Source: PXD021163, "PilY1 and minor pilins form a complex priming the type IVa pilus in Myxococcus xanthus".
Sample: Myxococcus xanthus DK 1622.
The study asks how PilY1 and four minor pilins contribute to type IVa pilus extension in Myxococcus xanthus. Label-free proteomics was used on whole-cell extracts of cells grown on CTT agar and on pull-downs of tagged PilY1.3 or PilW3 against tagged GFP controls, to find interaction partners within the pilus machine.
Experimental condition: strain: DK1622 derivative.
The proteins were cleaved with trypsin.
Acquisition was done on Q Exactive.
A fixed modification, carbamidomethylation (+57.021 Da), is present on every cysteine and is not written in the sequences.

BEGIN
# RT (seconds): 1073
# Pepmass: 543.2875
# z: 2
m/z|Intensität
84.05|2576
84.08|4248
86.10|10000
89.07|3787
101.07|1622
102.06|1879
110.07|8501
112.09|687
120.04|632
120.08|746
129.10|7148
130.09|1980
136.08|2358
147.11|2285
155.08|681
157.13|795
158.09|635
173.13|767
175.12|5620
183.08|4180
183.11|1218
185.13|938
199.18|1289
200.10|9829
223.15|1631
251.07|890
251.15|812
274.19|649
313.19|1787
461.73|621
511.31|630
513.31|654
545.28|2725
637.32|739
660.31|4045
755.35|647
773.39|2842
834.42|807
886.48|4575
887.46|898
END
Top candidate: AQLLDNQQR
Confidence in the match: firm
Alternatives: n/a
Molecular formula: C44H76N16O16; Calculated monoisotopic mass: 1084.5625 Da; Intensity explained: 51%; Cleavages seen: 5 of 8; Taxon: Myxococcus xanthus; Residues whose order the peaks leave open: A1-Q2, N6-Q8
Annotated peaks:
175.12	y1
545.28	y4
660.31	y5
773.39	y6
886.48	y7
200.10	b2
313.19	b3
158.09	y1-NH3
183.08	b2-NH3
84.05	imm(Q-NH3)
86.10	imm(L/I)
101.07	imm(Q)
112.09	imm(R-NH3)